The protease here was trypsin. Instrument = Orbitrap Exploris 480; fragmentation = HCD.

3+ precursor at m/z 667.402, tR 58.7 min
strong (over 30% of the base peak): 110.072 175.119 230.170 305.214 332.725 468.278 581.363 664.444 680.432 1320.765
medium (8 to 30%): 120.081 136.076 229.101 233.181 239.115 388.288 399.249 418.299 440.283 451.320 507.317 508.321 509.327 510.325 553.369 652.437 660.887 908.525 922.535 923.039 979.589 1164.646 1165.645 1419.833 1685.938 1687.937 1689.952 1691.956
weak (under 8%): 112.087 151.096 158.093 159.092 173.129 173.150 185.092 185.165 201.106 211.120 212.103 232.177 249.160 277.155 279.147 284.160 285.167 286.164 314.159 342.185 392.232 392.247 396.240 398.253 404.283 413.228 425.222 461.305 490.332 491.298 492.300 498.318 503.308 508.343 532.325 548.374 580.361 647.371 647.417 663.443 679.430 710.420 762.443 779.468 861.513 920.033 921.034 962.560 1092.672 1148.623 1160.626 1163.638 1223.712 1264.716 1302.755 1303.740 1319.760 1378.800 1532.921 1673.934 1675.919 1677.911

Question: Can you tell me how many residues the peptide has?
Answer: 12 residues in total.

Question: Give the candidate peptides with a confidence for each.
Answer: [+304.2071]-YIVPMITVDGK[+304.2071]R (almost certain, 99%)

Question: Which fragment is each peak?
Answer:
* 112.087 = imm(R-NH3)
* 136.076 = imm(Y)
* 158.093 = y1-NH3+
* 175.119 = y1+
* 201.106 = int. PM-CO
* 229.101 = int. PM
* 305.214 = tag ion
* 332.725 = y3++
* 342.185 = int. PMI
* 440.283 = a1+
* 468.278 = b1+
* 490.332 = int. GK[+304.2071]
* 553.369 = a2+
* 581.363 = b2+
* 647.417 = y3-NH3+
* 652.437 = a3+
* 660.887 = y9++
* 664.444 = y3+
* 680.432 = b3+
* 710.420 = y10++
* 762.443 = y4-NH3+
* 779.468 = y4+
* 861.513 = y5-NH3+
* 908.525 = b5+
* 962.560 = y6-NH3+
* 979.589 = y6+
* 1092.672 = y7+
* 1223.712 = y8+
* 1302.755 = y9-H2O+
* 1303.740 = y9-NH3+
* 1320.765 = y9+
* 1419.833 = y10+
* 1532.921 = y11+

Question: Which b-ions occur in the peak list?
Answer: b1, b2, b3 and b5.

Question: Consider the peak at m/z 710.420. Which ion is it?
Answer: The signal at m/z 710.420 is annotated y10++: the last 10 residues (VPMITVDGKR), charge 2+.

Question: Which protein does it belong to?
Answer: Aldo-keto reductase family 1 member A1 (Akr1a1, Q9JII6), residues 298 to 309.